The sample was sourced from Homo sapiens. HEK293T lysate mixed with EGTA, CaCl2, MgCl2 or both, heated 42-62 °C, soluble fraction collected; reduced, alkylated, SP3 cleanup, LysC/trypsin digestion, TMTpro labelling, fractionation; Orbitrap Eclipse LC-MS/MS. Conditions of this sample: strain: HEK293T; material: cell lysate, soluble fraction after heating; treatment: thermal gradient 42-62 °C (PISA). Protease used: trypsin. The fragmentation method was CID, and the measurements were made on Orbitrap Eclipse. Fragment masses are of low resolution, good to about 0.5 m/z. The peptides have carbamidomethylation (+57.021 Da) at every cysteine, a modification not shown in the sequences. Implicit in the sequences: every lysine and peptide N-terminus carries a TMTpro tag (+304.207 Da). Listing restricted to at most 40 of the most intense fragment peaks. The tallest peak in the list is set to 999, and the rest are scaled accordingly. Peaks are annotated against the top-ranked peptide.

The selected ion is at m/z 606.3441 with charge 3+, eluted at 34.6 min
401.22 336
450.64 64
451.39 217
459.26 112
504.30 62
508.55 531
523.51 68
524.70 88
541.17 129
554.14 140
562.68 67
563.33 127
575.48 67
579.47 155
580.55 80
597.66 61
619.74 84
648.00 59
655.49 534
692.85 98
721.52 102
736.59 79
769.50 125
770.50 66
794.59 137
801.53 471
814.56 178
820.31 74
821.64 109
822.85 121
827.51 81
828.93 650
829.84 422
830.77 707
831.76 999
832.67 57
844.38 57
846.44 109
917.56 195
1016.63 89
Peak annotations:
m/z 451.39: y1 +K
m/z 508.55: y2 +G
m/z 736.59: y4 +LD
m/z 648.00: y10^2
m/z 721.52: y11^2 +F
m/z 541.17: b8^2
m/z 655.49: b10^2 +LD
Proposed peptide: AFSGSGNRLDGK
How sure: almost certain, 99%
Mass error: +0.9 ppm | Matched intensity: 21% | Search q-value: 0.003 | From protein: Ubiquitin recognition factor in ER-associated degradation protein 1 (UFD1, Q92890) | Location: 227-238 | Measured neutral mass: 1816.010 Da